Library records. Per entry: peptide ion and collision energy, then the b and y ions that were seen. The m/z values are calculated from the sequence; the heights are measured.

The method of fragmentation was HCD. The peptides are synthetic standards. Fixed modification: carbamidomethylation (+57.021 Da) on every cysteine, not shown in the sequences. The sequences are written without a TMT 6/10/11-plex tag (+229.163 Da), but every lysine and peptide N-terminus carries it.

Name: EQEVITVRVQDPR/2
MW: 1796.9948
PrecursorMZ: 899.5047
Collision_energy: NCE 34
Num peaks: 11
175.119 11 y1
272.172 100 y2
359.213 2 b1
487.271 1 b2
616.314 2 b3
715.382 3 b4
763.922 10 b11²⁺
828.466 2 b5
869.495 2 y7
929.514 1 b6
1526.838 20 b11

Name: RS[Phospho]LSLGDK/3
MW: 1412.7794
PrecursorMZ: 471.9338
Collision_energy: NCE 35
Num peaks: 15
193.639 15 b1²⁺
246.155 3 y2²⁺
277.138 52 b2²⁺
333.681 6 b3²⁺
376.276 61 y1
377.197 15 b4²⁺
386.271 5 b1
433.739 5 b5²⁺
462.249 6 b6²⁺
491.303 17 y2
519.763 12 b7²⁺
548.324 100 y3
661.408 36 y4
748.440 19 y5
861.524 10 y6

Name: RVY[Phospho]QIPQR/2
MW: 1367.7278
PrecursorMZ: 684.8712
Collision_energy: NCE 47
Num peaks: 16
175.119 100 y1
303.178 7 y2
386.271 32 b1
400.230 65 y3
428.718 30 b4²⁺
485.260 3 b5²⁺
485.340 7 b2
513.314 10 y4
597.815 2 b7²⁺
641.373 4 y5
728.369 11 b3
856.428 17 b4
884.403 4 y6
969.512 4 b5
983.471 7 y7
1194.623 1 b7

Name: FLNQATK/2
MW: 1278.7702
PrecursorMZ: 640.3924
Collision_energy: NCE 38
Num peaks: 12
376.276 100 y1
377.239 52 b1
477.323 25 y2
490.323 23 b2
548.361 26 y3
604.366 23 b3
676.419 21 y4
732.424 18 b4
790.462 42 y5
803.461 15 b5
903.546 20 y6
904.509 28 b6

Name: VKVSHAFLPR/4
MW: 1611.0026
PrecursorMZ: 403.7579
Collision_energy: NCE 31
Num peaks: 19
175.119 10 y1
266.666 1 y4²⁺
272.172 23 y2
329.239 1 b1
337.223 22 b5³⁺
343.752 12 b2²⁺
360.903 9 b6³⁺
370.714 4 y6²⁺
385.256 23 y3
393.286 22 b3²⁺
409.925 2 b7³⁺
436.802 100 b4²⁺
505.332 33 b5²⁺
532.324 47 y4
540.850 10 b6²⁺
603.361 32 y5
614.384 2 b7²⁺
740.420 2 y6
872.597 2 b4